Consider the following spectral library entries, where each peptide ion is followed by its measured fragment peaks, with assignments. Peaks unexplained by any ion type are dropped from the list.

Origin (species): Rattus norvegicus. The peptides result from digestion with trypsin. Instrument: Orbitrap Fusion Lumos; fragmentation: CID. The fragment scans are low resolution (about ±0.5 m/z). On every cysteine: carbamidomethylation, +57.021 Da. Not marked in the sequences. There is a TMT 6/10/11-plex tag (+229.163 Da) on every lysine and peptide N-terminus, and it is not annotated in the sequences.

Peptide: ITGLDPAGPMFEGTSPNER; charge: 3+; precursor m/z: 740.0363
843.4 Th / 999 <b15-H2O++>
515.2 Th / 776 <y4+>
729.5 Th / 736 <b5+ or b12++>
760.4 Th / 627 <y7+>
602.3 Th / 581 <y5+>
665.4 Th / 547 <b11++>
954.5 Th / 534 <b8+>
808.9 Th / 514 <b14++>
897.5 Th / 495 <b7+>
526.3 Th / 358 <b9++>
889.3 Th / 357 <y8+>
591.8 Th / 317 <b10++>
632.8 Th / 276 <y11++>
661.2 Th / 232 <y12++>
703.2 Th / 203 <y6+>
1182.6 Th / 195 <b10+>
871.4 Th / 181 <y8-H2O+>
614.5 Th / 174 <b4+>
1036.5 Th / 159 <y9+>
Assignment confidence: firm

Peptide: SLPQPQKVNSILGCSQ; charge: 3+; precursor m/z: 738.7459
826.3 Th / 999 <b11++>
991.3 Th / 692 <b14++>
882.5 Th / 489 <b12++>
723.2 Th / 425 <y11-H2O++>
1034.9 Th / 323 <b15++>
564.3 Th / 301 <y5+>
780.6 Th / 259 <y12++>
669.1 Th / 248 <b8++>
911.3 Th / 224 <b13++>
725.9 Th / 214 <b9++>
619.5 Th / 194 <b7++>
769.7 Th / 148 <b10++>
655.3 Th / 128 <b4+>
893.2 Th / 125 <y14++>
451.2 Th / 123 <y4+>
863.6 Th / 100 <b6-NH3+>
878.5 Th / 93 <y8+>
764.3 Th / 81 <y7+>
376.2 Th / 78 <y3-H2O+>
677.3 Th / 62 <y6+>
565.2 Th / 62 <y5+ 13C>
977.4 Th / 57 <y9+>
234.1 Th / 50 <y2+>
433.2 Th / 47 <y4-H2O+>
430.3 Th / 41 <b2+>
Assignment confidence: firm

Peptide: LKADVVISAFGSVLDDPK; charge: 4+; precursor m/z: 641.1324
703.3 Th / 999 <y4+>
473.3 Th / 864 <y2+>
873.7 Th / 663 <b13++>
815.1 Th / 644 <b12-H2O++>
816.6 Th / 515 <y5+>
588.3 Th / 474 <y3+>
751.9 Th / 396 <b10++>
599.4 Th / 354 <b7++>
678.5 Th / 318 <b9++>
824.4 Th / 301 <b12++>
704.3 Th / 294 <y4+ 13C>
474.3 Th / 279 <y2+ 13C>
376.2 Th / 276 <y1+>
817.4 Th / 171 <y5+ 13C>
Assignment confidence: firm